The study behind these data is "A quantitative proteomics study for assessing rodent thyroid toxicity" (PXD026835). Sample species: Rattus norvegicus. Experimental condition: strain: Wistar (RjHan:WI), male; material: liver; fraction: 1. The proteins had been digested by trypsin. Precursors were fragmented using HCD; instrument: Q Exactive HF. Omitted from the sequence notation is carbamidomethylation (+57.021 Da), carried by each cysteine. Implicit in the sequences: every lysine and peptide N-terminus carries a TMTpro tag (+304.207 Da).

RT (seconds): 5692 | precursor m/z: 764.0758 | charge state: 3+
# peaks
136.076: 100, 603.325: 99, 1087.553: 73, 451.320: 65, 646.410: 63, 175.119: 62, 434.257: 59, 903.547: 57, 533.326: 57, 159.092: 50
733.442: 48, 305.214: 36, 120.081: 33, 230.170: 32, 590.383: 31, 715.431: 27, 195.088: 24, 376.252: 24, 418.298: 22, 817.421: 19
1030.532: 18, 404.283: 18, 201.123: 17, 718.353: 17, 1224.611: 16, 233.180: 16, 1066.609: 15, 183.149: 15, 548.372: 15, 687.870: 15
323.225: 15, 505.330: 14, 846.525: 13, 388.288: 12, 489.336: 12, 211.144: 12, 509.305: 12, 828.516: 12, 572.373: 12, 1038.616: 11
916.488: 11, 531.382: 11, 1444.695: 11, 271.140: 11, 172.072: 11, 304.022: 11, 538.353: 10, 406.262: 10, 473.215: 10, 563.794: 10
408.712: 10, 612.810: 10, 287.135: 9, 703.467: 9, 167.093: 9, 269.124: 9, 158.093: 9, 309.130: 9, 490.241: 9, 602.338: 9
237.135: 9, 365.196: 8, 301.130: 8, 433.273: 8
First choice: EVLSLGYHGNVVDLWER 0.99
Formula: C98[13C]7H161N25[15N]2O30
Calculated mass: 2289.2078 Da
Precursor mass error: -1.0 ppm
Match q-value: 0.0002
Source protein: Urocanate hydratase (Uroc1, D3ZIC2)
Residues: 308-324
Taxon: Rattus norvegicus
Precursor neutral mass: 2289.206 Da
Residues the ladder does not order: W15-E16
What each peak is: 175.119 y1; 490.241 y3; 603.325 y4; 718.353 y5; 817.421 y6; 916.488 y7; 1030.532 y8; 1087.553 y9; 1224.611 y10; 612.810 y10++; 1444.695 y12; 434.257 b1; 533.326 b2; 646.410 b3; 733.442 b4; 846.525 b5; 903.547 b6; 1066.609 b7; 602.338 b8++; 687.870 b10++; 158.093 y1-NH3; 287.135 y2-NH3; 473.215 y3-NH3; 715.431 b4-H2O; 828.516 b5-H2O; 406.262 a1; 505.330 a2; 1038.616 a7; 167.093 HG-CO internal; 172.072 GN internal; 195.088 HG internal; 201.123 LS internal; 271.140 GNV internal; 301.130 YH internal; 309.130 HGN internal; 136.076 imm Y; 159.092 imm W; 305.214 tag ion